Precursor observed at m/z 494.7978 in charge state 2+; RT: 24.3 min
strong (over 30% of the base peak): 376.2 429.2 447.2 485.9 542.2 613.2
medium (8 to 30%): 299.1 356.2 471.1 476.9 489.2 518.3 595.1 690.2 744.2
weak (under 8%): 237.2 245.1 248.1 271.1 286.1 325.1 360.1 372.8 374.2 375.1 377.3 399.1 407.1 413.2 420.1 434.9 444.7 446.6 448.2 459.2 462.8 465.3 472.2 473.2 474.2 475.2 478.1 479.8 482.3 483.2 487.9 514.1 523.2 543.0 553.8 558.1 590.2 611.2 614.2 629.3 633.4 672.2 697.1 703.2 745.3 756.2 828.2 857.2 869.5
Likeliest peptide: [Acetyl]-DLGAITK[TMT6plex], probability 0.70 or [Acetyl]-DLGALTK[TMT6plex], probability 0.10 or something unlisted, probability 0.20
The I/L forms fit the peaks equally well.
Fragment annotation under the best match: 376.2 y1, 613.2 b6, 485.9 precursor-H2O++, 595.1 b6-H2O, 614.2 b6 isotope, 399.1 b4, 377.3 y1 isotope, 590.2 y3, 271.1 b2, 459.2 y2-H2O

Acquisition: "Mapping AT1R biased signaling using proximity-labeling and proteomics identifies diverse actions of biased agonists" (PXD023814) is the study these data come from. Sample from Homo sapiens. The sample: material: cells (streptavidin-enriched proximity-labeled proteins); genotype: doxycycline-inducible AT1R-APEX overexpression; extract: biotin-streptavidin enrichment; method: TMT multiplexed labeling, Orbitrap. The enzyme used for digestion was trypsin. Frag. method: CID. Fragments were measured at unit resolution, so match them within 0.5 m/z.